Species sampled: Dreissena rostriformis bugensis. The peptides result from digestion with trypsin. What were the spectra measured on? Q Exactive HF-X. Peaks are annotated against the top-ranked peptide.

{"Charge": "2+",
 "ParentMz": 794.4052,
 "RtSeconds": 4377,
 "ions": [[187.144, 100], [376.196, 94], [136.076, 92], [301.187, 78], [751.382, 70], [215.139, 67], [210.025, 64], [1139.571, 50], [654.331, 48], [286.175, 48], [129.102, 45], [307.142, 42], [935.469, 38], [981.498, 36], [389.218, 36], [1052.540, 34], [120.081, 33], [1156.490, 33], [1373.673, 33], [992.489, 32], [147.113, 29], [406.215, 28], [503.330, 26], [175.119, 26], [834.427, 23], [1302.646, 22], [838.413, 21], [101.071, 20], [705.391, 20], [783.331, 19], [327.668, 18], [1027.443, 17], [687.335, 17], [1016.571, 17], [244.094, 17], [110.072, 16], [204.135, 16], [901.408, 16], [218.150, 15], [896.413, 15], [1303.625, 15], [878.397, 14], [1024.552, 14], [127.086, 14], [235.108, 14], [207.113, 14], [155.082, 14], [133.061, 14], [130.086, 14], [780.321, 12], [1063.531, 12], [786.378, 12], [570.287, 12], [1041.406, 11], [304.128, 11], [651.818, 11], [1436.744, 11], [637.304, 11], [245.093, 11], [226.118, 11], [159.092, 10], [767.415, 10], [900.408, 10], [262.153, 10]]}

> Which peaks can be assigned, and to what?
y1 (175.12), y2 (262.15), y4 (503.33), y6 (705.39), y7 (834.43), y8 (981.50), y9 (1052.54), y10 (1139.57), y10^2 (570.29), y11 (1302.65), y11^2 (651.82), y12 (1373.67), y12^2 (687.34), b2 (215.14), b3 (286.18), a2 (187.14), Imm-F (120.08), Imm-Y (136.08)

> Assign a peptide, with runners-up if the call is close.
TIAYSAFESDKISR (0.99)

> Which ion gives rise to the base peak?
The peak at m/z 187.144 comes from a2, that is, the first 2 residues (TI), charge 1+, minus CO.

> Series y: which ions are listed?
y1, y2, y4, y6, y7, y8, y9, y10, y11 and y12.

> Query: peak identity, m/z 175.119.
Ion: y1. m/z: 175.119. Corresponds to the last residue (R), charge 1+.